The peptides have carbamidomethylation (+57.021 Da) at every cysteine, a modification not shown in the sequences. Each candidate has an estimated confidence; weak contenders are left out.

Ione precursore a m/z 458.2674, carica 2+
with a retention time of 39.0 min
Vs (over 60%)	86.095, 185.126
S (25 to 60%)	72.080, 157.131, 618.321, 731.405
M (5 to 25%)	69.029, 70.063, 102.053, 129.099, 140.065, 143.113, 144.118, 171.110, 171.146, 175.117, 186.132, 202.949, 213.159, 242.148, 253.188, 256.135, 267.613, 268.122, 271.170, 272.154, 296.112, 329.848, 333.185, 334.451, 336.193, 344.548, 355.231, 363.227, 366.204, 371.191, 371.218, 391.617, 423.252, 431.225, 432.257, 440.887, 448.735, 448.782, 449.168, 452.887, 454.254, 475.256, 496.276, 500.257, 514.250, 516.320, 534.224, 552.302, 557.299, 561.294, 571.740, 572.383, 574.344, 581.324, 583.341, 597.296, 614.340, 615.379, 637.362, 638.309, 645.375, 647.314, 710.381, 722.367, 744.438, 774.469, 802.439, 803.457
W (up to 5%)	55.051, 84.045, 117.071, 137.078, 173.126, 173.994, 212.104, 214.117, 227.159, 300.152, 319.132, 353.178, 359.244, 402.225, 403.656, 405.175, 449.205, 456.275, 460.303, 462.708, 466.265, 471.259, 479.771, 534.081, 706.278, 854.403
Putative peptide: LALGEVASR
Confidence: 0.99
Competing matches: nothing close
Molecular formula: C39H70N12O13
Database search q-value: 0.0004
Residues the ladder does not order: A7-S8
Ion assignments:
86.095  imm. L/I
185.126  b2
618.321  y6
731.405  y7
157.131  a2
72.080  imm. V
366.204  y7++
432.257  y4
171.110  int. LG
102.053  imm. E
583.341  b6
802.439  y8
355.231  b4
333.185  y3
175.117  y1
242.148  int. ALG
371.191  int. ALGE
561.294  y5
300.152  int. LGE
84.045  imm. E-H2O
466.265  b5-H2O

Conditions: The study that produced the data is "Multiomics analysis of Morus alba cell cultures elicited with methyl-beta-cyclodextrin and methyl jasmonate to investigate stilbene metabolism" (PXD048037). Sample species: Morus alba. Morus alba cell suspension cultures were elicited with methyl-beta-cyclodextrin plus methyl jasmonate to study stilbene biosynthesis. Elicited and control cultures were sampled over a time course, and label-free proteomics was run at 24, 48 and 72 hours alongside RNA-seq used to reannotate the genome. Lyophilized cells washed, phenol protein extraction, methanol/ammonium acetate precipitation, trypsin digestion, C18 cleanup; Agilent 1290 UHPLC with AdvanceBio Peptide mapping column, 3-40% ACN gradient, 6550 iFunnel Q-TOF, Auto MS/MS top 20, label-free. Sample conditions: material: suspension culture cells; extract: total protein, phenol extraction, tryptic digest. The proteins were cleaved with trypsin. Spectra were acquired by CID fragmentation; the instrument was 6550 iFunnel Q-TOF LC/MS.